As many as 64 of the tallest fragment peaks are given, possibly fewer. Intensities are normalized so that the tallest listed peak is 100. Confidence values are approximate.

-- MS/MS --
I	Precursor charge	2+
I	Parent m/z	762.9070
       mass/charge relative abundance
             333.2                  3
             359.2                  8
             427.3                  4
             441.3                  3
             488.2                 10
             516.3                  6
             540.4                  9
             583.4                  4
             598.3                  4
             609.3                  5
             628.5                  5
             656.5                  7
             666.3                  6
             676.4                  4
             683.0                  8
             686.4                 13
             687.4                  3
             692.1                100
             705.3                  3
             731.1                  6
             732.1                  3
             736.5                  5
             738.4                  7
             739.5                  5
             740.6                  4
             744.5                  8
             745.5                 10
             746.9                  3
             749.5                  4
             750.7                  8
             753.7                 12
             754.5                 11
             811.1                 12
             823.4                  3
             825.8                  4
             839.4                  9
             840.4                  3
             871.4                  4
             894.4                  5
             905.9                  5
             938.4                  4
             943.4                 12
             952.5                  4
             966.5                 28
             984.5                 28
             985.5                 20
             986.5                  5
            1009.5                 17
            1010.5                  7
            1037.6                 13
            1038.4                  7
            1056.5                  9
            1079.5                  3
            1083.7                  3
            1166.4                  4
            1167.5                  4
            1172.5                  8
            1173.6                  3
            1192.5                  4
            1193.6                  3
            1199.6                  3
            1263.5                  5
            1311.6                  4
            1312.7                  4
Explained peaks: y3+ at 333.2, a5+ at 488.2, b5+ at 516.3, y5+ at 609.3, b7+ at 686.4, b7+ M+1 at 687.4, y12++ at 692.1, y6+ at 738.4, parent-H2O++ at 753.7, y7+ at 839.4, y7+ M+1 at 840.4, y8+ at 952.5, y9+ at 1009.5, y9+ M+1 at 1010.5, b10+ at 1079.5, y10+ at 1172.5, y10+ M+1 at 1173.6, b11+ at 1192.5, b11+ M+1 at 1193.6, b12+ at 1263.5
Hits:
#1 AAPLYGLTEYIASR: 0.99
Error: +0.7 ppm | Share of listed intensity explained: 42% | Bond coverage: 10 of 13 | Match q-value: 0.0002 | Source protein: Geranylgeranyl diphosphate synthase (KP509_24G046200, A0A8T2RXD4) | Organism: Ceratopteris richardii

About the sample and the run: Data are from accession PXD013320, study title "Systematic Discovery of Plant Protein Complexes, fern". Sampled organism(s): Ceratopteris richardii. Recorded for this sample: run type: fraction series; material: frond extract; extract: native extract, size exclusion chromatography. Digestion: trypsin. Source instrument: Orbitrap Fusion. Fragment m/z values are accurate only to about 0.5.